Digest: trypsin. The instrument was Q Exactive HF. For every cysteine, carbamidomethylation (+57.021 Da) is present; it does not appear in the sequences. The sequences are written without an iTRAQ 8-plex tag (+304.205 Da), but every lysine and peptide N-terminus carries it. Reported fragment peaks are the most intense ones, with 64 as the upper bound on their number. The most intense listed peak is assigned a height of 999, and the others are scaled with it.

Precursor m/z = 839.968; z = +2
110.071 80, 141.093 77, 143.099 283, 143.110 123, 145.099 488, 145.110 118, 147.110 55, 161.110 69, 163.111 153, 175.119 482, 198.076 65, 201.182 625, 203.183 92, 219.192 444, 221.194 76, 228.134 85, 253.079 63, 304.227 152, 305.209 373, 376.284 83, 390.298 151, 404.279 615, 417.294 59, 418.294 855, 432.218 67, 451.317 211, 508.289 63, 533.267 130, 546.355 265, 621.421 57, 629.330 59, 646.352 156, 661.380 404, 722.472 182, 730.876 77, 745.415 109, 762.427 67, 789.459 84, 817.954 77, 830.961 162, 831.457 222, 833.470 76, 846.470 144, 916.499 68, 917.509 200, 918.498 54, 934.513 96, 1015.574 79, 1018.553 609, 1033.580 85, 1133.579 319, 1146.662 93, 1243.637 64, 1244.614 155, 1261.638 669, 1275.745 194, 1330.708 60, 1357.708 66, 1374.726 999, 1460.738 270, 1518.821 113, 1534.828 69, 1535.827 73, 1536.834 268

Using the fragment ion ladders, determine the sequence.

With a charge of 2+, the precursor at m/z 839.968 amounts to 1677.921 Da as a neutral molecule.

y series, C-terminal end first, starting from the mass of water plus a proton (19.018):
y1 175.119: +156.101 = R
y3 432.218: +257.099 = perhaps A + W, or C(+57.02) + P, or E + Q (order unknown)
y4 533.267: +101.049 = T
y5 646.352: +113.085 = L/I
y6 745.415: +99.063 = V
y7 846.470: +101.055 = T
y8 917.509: +71.039 = A
y9 1018.553: +101.044 = T
y10 1133.579: +115.026 = D
y11 1261.638: +128.059 = Q
Gap between the last y ion and the whole peptide (MH+): 417.29 = L/I with the terminal +304.21

b ions read from the N-terminal end; the starting point is a proton (1.007):
b1 418.294: +417.287 = L/I with the terminal +304.21
b2 546.355: +128.061 = Q
b3 661.380: +115.025 = D
b4 762.427: +101.047 = T
b5 833.470: +71.043 = A
b6 934.513: +101.043 = T
b7 1033.580: +99.067 = V
b8 1146.662: +113.082 = L/I

Together the steps give LQDTATVLT(257.099 Da)R, with each open stretch written as its mass. L = Leu or Ile.

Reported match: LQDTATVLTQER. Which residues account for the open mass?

257.099: QE, 257.101 by calculation
The peptide's calculated mass is 1677.920 Da.

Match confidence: 99%
Assigned peaks: 175.119 = y(1), 390.298 = a(1), 418.294 = b(1), 432.218 = y(3), 533.267 = y(4), 546.355 = b(2), 629.330 = y(5)-NH3, 646.352 = y(5), 661.380 = b(3), 745.415 = y(6), 762.427 = b(4), 830.961 = precursor-H2O++, 831.457 = precursor-NH3++, 833.470 = b(5), 846.470 = y(7), 916.499 = b(6)-H2O, 917.509 = y(8), 934.513 = b(6), 1015.574 = b(7)-H2O, 1018.553 = y(9), 1033.580 = b(7), 1133.579 = y(10), 1146.662 = b(8), 1243.637 = y(11)-H2O, 1244.614 = y(11)-NH3, 1261.638 = y(11)